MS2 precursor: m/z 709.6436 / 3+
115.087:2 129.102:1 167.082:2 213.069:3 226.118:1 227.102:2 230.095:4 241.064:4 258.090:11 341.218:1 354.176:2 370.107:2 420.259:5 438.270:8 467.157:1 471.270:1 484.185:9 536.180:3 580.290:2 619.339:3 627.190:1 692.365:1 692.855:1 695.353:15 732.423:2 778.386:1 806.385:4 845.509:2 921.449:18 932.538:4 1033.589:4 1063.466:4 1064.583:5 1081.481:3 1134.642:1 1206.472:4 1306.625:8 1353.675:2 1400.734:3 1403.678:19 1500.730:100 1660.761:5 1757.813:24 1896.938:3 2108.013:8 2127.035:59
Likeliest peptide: C[Pyro-carbamidomethyl]PEPC[Carbamidomethyl]PPPKC[Carbamidomethyl]PEPC[Carbamidomethyl]PPPK (prob. 0.75); alternatively something else (prob. 0.25)
Observed mass: 2125.909 Da
Fragment annotation:
115.087 2 ?
129.102 1 y1-H2O
167.082 2 ?
213.069 3 a2
226.118 1 ?
227.102 2 int. PE
230.095 4 int. PC[Carbamidomethyl]-CO
241.064 4 b2
258.090 11 int. PC[Carbamidomethyl]
341.218 1 y3
354.176 2 ?
370.107 2 b3
420.259 5 y4-H2O
438.270 8 y4
467.157 1 b4
471.270 1 ?
484.185 9 int. PEPC[Carbamidomethyl]
536.180 3 ?
580.290 2 int. PPPKC[Carbamidomethyl]
619.339 3 ?
627.190 1 b5
692.365 1 ?
692.855 1 ?
695.353 15 y6
732.423 2 ?
778.386 1 ?
806.385 4 y7-H2O
845.509 2 ?
921.449 18 y8
932.538 4 ?
1033.589 4 ?
1063.466 4 y9-H2O
1064.583 5 ?
1081.481 3 y9
1134.642 1 ?
1206.472 4 b10
1306.625 8 y11
1353.675 2 ?
1400.734 3 ?
1403.678 19 y12
1500.730 100 y13
1660.761 5 y14
1757.813 24 y15
1896.938 3 ?
2108.013 8 ?
2127.035 59 ?

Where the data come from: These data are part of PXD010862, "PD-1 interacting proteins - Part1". Origin (species): Mus musculus. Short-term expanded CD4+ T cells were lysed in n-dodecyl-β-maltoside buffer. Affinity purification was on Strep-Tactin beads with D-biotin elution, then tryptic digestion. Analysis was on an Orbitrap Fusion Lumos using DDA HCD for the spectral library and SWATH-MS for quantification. Recorded for this sample: material: CD4+ effector T cells; extract: Strep-Tactin affinity purification of PD-1 complexes. The protease used was trypsin. Spectra were acquired on Orbitrap Fusion Lumos. Note that fragments of known charge are reported as if singly charged.